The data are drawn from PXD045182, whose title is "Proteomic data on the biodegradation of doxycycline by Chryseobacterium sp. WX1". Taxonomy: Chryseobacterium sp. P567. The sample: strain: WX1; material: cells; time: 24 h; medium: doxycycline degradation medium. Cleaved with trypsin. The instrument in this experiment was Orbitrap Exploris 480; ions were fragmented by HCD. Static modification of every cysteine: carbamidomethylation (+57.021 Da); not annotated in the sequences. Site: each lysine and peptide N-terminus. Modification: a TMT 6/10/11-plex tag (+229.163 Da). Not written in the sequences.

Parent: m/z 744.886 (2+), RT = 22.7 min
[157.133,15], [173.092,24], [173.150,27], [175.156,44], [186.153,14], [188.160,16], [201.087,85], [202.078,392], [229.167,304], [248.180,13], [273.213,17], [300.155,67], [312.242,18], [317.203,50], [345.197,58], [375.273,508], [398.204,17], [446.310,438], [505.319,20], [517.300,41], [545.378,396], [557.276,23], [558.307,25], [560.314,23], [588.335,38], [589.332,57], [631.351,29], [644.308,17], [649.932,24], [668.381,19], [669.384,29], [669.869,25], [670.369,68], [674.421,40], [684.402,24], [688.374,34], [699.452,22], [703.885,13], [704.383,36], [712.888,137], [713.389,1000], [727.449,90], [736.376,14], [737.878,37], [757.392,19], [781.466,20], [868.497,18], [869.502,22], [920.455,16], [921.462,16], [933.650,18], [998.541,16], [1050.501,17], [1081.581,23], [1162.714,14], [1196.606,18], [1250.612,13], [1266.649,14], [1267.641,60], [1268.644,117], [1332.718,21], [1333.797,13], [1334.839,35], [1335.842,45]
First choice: DM(+15.99)ESLYEK - 0.90
Chemical formula: C59[13C]8H107N11[15N]2O22S; Theoretical neutral mass: 1487.7583 Da; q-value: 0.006; Neutral mass: 1487.757 Da; Stretches of unproven order: M2-E3, E7-K8
Peaks accounted for: 505.32 -> y2; 668.38 -> y3; 781.47 -> y4; 868.50 -> y5; 345.20 -> b1; 557.28 -> b3-CH4SO; 644.31 -> b4-CH4SO; 757.39 -> b5-CH4SO; 920.46 -> b6-CH4SO; 317.20 -> a1; 712.89 -> prec-CH4SO++; 736.38 -> prec-NH3++; 921.46 -> b6-CH4SO 13C